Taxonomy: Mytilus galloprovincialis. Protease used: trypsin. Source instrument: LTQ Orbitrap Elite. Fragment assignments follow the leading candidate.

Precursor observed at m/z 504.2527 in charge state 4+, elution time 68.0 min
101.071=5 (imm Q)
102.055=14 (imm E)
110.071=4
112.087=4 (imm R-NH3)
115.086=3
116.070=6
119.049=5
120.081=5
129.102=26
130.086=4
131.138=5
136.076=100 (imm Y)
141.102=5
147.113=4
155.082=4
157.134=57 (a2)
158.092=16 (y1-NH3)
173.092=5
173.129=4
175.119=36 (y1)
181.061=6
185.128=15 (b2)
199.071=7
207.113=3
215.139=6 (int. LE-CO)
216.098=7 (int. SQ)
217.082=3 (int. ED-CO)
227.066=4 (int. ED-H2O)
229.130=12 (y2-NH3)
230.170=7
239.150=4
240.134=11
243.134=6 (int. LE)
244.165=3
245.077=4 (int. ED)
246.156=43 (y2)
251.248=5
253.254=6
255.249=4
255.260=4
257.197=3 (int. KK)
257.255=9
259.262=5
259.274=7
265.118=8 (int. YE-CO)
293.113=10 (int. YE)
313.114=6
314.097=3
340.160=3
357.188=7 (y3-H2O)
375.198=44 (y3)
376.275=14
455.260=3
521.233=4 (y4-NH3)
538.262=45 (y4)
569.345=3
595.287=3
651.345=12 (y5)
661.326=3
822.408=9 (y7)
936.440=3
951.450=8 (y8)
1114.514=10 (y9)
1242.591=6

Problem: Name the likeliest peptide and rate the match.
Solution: ALEDSQKKYEGNLYEAR [99%]

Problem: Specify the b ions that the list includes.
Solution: b2.

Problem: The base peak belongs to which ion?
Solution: m/z 136.076 represents imm Y, namely the immonium ion of tyrosine.